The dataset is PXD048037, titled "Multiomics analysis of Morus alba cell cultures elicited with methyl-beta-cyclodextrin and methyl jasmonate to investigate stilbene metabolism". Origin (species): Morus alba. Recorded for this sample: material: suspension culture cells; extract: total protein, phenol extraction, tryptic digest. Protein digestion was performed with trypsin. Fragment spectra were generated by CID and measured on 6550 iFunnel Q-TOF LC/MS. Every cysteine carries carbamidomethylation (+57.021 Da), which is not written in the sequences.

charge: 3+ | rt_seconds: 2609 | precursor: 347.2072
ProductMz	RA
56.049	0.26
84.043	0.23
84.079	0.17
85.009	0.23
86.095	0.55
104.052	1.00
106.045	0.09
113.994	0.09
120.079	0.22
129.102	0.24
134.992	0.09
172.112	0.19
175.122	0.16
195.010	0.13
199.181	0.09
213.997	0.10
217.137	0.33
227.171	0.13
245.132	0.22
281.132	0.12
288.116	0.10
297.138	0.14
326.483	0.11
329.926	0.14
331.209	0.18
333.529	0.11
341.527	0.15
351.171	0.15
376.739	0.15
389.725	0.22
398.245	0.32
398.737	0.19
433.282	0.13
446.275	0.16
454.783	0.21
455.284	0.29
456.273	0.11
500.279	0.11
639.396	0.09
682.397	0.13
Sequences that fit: not identified